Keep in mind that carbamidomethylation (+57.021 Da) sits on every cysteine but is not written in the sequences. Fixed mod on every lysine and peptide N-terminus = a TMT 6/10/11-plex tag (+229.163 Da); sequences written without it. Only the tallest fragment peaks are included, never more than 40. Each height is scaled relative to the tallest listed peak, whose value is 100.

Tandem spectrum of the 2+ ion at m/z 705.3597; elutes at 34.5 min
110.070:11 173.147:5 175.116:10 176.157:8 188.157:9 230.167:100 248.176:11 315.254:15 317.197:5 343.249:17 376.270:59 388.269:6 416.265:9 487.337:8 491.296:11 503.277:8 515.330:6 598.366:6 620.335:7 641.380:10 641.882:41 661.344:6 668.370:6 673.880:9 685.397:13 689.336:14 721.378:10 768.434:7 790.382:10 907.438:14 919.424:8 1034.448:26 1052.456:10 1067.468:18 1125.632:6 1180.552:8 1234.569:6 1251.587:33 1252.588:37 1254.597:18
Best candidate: LCGETEDK (firm, 99%)
Theoretical neutral mass: 1408.7274 Da; Error: -16.0 ppm; Source protein: Rho GTPase-activating protein 44 (Arhgap44, Q5SSM3); Protein positions: 97-104; Protein's organism: Mus musculus; Precursor neutral mass: 1408.705 Da
Fragment assignments:
tag ion: 230.167
y1+: 376.270
b7+: 1034.448
y7+: 1067.468
b1+: 343.249
a1+: 315.254
y6+: 907.438
b4+: 689.336
y2+: 491.296
b5+: 790.382
y4+: 721.378
b2+: 503.277
b6+: 919.424
y3+: 620.335
a4+: 661.344

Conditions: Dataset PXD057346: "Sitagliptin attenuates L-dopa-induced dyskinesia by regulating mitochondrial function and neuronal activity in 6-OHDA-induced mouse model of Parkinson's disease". Organism(s): Mus musculus. Proteins were digested with trypsin. The instrument was Orbitrap Exploris 240, and the fragmentation method was HCD.